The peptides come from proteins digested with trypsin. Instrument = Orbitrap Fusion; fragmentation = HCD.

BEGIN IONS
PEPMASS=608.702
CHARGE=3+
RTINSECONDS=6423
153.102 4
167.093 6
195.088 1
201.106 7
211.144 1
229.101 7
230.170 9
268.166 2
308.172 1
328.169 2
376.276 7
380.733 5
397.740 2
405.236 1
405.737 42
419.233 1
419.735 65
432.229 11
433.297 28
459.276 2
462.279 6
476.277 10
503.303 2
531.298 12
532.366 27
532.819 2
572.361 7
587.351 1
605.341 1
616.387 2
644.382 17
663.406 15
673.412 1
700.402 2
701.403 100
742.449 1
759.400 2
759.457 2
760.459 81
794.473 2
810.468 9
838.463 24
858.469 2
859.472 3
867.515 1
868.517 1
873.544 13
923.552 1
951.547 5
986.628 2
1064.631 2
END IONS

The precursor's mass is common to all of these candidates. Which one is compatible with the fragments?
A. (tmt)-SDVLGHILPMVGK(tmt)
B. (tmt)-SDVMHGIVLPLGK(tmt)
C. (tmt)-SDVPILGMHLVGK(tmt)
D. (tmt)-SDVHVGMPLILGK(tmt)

(tmt)-SDVLGHILPMVGK(tmt), choice A.

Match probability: 0.99
Annotated peaks:
701.403 → b5
760.459 → y5
419.735 → b6 2+
433.297 → y2
532.366 → y3
838.463 → b6
644.382 → b4
663.406 → y4
873.544 → y6
531.298 → b3
432.229 → b2
476.277 → b7 2+
230.170 → whole tag
810.468 → a6
376.276 → y1
229.101 → PM internal
201.106 → PM-CO internal
167.093 → GH-CO internal
951.547 → b7
380.733 → y5 2+
532.819 → b8 2+
1064.631 → b8
616.387 → a4
986.628 → y7
503.303 → a3
328.169 → PMV internal
195.088 → GH internal
923.552 → a7
308.172 → LGH internal
673.412 → a5
211.144 → LP internal